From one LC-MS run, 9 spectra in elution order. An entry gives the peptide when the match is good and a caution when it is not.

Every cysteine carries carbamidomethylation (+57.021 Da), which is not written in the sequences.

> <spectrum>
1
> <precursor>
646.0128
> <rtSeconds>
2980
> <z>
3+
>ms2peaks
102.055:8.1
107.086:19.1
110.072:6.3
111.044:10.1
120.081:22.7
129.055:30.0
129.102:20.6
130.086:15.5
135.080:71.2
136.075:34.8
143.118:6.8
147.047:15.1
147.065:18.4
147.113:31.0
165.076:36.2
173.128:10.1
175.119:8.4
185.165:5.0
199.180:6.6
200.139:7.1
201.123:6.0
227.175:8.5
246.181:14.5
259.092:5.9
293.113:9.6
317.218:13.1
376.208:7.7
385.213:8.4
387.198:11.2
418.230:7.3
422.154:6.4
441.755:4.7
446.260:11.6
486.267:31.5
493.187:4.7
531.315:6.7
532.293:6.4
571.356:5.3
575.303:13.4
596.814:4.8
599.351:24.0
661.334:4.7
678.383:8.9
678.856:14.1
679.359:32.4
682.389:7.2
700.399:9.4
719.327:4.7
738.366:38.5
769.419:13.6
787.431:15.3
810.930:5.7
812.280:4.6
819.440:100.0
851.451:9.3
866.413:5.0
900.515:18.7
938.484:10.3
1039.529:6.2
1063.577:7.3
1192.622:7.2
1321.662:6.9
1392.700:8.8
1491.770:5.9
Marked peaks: -
Rank 1: not identified

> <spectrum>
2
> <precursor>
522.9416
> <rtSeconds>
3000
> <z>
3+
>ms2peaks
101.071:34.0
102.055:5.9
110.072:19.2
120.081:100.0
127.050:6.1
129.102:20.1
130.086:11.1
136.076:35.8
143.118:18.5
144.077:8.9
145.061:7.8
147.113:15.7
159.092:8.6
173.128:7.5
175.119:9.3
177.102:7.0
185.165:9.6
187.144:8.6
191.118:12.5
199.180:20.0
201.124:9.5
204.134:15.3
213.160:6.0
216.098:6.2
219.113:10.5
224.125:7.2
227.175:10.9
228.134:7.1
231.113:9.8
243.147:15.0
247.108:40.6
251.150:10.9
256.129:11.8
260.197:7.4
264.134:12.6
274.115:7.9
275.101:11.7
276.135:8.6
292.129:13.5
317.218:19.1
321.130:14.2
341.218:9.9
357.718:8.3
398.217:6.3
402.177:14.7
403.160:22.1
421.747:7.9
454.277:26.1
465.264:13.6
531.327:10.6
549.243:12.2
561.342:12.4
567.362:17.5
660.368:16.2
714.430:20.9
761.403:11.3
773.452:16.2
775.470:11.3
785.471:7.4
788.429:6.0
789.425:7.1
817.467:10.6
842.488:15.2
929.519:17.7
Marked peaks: -
Rank 1: no reliable match

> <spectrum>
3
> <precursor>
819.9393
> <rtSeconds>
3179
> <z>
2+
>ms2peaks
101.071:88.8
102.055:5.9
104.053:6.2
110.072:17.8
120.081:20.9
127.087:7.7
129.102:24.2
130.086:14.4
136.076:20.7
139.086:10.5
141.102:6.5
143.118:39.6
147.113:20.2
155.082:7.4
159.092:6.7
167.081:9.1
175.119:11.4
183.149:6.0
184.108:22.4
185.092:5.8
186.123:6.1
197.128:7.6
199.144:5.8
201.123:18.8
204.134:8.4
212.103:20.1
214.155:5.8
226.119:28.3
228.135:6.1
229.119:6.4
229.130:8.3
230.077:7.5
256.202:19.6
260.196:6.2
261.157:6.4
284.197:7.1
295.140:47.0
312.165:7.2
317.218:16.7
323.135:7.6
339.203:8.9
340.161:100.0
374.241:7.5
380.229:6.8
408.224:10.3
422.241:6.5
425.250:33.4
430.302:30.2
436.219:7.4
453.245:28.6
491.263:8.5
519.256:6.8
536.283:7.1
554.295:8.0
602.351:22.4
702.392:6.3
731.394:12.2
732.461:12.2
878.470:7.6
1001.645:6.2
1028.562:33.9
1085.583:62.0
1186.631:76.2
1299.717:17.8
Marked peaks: -
Rank 1: no reliable match

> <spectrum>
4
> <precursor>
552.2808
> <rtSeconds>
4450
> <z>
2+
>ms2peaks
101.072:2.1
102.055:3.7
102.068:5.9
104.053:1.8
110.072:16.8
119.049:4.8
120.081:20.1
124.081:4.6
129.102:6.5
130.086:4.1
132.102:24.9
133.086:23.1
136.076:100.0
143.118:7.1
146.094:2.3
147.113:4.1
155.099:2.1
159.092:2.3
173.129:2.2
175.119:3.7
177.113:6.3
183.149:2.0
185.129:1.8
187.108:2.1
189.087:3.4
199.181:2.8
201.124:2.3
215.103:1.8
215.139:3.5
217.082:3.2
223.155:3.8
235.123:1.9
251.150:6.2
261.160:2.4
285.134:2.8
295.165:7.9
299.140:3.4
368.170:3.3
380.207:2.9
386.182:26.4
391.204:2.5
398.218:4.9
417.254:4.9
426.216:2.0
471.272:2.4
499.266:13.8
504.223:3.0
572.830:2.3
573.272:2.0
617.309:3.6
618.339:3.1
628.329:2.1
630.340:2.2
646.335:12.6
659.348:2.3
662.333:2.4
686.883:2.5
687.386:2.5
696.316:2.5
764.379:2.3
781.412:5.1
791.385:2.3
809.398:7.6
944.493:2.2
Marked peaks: -
Rank 1: unknown

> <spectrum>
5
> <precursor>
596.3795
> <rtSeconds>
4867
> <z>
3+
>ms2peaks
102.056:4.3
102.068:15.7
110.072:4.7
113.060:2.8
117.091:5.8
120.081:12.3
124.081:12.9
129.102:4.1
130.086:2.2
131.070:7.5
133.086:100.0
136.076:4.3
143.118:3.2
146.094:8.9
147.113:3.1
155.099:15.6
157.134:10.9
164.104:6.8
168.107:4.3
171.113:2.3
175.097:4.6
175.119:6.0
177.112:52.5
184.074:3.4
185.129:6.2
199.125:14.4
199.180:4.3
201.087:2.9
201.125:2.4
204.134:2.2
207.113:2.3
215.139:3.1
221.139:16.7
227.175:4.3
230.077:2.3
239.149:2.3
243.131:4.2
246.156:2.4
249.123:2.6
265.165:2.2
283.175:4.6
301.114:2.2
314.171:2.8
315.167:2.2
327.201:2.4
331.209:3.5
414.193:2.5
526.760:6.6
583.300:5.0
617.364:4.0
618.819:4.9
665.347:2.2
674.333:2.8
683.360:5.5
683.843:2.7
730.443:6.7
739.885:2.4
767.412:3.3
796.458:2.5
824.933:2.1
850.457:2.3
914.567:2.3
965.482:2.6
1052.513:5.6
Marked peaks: -
Rank 1: no confident match

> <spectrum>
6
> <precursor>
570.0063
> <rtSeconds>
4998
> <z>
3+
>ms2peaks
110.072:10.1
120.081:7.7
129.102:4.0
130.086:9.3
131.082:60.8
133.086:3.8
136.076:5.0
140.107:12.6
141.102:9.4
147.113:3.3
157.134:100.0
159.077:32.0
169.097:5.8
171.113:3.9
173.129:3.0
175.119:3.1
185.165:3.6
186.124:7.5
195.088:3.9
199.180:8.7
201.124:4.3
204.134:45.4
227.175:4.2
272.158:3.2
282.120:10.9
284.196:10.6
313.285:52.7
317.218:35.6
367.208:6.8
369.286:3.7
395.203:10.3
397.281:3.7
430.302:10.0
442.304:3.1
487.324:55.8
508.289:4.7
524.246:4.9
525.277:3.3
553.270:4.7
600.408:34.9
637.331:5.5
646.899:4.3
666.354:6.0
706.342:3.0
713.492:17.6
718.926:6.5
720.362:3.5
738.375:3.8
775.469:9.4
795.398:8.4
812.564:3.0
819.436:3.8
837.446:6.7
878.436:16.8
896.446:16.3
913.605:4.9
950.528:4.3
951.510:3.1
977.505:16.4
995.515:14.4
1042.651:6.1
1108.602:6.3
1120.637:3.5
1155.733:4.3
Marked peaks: {"110.072": "imm H", "129.102": "y1-H2O", "130.086": "y1-NH3", "136.076": "imm Y", "147.113": "y1", "201.124": "y2-NH3", "284.196": "IGI internal", "397.281": "IVIA internal", "430.302": "y4", "600.408": "y6", "713.492": "y7", "812.564": "y8", "878.436": "b8-H2O", "896.446": "b8", "977.505": "b9-H2O", "995.515": "b9", "1108.602": "b10"}
Rank 1: YVPVKGDHVIGIVIAK
Match confidence: 40%

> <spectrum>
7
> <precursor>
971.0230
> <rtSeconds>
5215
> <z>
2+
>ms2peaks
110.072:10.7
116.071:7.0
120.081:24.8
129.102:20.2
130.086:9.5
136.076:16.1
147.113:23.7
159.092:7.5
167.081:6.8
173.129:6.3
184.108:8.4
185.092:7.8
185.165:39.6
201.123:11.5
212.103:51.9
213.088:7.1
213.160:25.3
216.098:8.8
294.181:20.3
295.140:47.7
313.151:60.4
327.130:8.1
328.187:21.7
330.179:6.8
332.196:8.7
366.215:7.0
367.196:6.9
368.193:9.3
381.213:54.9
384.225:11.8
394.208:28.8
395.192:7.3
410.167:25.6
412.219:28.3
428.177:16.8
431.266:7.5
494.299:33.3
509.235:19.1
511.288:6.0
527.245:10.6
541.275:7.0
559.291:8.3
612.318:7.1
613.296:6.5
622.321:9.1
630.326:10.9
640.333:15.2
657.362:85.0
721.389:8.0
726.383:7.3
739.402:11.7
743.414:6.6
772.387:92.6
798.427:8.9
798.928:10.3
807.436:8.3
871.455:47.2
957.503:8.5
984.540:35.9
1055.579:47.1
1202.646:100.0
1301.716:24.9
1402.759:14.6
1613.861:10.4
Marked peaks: -
Rank 1: none found

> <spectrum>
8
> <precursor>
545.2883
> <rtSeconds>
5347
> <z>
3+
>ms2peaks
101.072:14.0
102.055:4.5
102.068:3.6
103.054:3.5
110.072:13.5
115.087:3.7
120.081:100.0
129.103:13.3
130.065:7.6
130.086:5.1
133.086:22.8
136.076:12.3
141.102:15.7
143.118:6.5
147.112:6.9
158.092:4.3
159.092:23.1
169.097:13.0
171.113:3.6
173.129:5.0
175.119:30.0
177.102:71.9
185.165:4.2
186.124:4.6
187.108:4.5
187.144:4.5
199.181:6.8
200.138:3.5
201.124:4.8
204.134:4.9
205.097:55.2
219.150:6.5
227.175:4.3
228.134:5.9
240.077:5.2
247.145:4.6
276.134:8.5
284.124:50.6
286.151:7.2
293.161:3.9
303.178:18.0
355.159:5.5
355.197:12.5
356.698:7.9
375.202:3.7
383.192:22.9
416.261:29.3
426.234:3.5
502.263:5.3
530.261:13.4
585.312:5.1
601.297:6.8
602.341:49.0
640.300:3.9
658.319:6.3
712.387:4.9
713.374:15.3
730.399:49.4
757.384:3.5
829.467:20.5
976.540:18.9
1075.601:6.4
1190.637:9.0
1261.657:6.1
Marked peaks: -
Rank 1: no reliable match

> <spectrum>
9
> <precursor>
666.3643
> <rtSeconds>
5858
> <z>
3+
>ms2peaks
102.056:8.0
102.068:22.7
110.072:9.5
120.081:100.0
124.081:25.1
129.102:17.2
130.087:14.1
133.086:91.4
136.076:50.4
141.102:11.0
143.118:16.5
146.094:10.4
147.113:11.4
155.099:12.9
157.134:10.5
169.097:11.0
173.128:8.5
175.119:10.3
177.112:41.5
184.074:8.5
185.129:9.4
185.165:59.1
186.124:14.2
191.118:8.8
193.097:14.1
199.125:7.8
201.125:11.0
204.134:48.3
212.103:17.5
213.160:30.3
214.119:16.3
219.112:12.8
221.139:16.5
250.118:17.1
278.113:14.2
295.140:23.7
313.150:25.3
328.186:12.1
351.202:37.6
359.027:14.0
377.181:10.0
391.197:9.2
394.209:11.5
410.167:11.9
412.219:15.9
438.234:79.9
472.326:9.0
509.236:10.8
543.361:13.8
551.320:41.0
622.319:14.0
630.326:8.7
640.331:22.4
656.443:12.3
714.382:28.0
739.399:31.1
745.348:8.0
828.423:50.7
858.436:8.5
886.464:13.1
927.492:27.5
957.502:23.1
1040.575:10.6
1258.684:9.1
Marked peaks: -
Rank 1: none found

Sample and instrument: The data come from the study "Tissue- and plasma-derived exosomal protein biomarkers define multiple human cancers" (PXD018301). Species in the dataset: Homo sapiens and Mus musculus. The study profiles the proteome of exosomes and exomeres from cancer cell lines, tissue explants, plasma and other bodily fluids to find pan-exosome markers and cancer-specific exosomal protein biomarkers. Sample details: strain: 4T1 (breast cancer cell line); material: exosomes from cell culture supernatant; extract: sequential ultracentrifugation, tryptic digest. Protein cleavage by trypsin. The fragmentation method was HCD.